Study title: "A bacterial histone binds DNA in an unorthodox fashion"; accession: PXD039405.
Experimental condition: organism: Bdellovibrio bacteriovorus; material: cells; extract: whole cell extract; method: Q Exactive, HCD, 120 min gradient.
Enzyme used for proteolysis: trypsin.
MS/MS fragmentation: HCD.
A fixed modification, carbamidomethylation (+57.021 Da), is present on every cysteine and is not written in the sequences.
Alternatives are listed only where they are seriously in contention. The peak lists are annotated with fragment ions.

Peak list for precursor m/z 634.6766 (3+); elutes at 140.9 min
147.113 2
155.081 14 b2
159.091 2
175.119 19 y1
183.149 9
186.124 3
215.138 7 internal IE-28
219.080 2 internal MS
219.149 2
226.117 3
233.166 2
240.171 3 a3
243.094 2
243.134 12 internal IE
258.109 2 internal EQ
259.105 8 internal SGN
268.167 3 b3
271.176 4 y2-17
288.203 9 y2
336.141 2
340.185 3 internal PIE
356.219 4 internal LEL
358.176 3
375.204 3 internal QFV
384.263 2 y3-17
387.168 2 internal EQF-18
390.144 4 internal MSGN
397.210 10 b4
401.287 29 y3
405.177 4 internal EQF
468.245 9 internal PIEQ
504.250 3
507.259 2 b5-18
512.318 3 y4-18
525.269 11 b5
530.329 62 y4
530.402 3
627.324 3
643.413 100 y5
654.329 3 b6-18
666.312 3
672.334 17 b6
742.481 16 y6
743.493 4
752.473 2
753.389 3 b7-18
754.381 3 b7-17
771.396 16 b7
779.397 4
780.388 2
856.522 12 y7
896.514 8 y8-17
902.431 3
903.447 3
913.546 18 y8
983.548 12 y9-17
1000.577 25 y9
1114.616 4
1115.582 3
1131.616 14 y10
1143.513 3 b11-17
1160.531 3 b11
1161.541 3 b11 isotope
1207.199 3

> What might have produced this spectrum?
GPIEQFVMSGNVLELLR [very high, 99%]